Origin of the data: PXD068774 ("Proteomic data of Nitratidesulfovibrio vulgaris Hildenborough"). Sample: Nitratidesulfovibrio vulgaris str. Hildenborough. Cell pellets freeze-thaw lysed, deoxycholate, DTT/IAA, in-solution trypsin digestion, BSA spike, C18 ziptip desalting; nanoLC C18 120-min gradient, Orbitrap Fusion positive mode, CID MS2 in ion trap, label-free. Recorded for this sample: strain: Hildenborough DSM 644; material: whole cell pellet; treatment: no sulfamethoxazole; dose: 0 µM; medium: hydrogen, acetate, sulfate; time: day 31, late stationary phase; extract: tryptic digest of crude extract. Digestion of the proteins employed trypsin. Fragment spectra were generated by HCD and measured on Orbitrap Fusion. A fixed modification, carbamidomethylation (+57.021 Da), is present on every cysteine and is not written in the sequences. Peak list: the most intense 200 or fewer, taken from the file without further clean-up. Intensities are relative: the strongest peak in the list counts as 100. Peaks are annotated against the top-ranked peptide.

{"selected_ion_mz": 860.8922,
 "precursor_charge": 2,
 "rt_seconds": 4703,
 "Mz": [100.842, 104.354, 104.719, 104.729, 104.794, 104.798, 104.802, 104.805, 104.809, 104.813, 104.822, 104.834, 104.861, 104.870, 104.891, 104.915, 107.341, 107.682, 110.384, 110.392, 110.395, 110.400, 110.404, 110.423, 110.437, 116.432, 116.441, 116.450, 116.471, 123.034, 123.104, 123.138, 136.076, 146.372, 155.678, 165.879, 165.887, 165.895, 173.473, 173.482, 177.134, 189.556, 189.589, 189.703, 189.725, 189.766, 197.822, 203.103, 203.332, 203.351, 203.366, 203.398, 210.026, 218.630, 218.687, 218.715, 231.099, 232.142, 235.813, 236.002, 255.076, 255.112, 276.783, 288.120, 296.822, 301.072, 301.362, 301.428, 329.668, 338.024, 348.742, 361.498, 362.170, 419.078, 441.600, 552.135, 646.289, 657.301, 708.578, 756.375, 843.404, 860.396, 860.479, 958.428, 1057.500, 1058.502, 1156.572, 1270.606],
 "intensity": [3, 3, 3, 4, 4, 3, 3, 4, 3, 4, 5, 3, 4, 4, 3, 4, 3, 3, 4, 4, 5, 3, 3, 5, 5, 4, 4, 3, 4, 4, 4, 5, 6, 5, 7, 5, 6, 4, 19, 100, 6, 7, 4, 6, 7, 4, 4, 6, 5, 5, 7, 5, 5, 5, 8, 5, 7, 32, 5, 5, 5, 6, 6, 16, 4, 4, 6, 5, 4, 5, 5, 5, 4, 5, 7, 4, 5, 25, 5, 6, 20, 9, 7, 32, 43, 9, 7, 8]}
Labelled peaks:
136.08 → imm. Y
203.10 → a2+
231.10 → b2+
232.14 → y2+
288.12 → b3+
646.29 → b6-H2O+
657.30 → y5+
756.38 → y6+
843.40 → y7+
958.43 → y8+
1057.50 → y9+
1058.50 → y9+ M+1
1156.57 → y10+
1270.61 → y11+
Candidate: TEGYNVVDSVFYN(+0.98)GR (near certain, 98%)
Modified residues: deamidation on N13 | Calculated monoisotopic mass: 1719.7740 Da | Backbone bonds with an ion: 10 of 14 | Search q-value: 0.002 | Species: Nitratidesulfovibrio vulgaris | Precursor neutral mass: 1719.770 Da | Order not fixed by the main ion series: T1-E2, F11-N13, G14-R15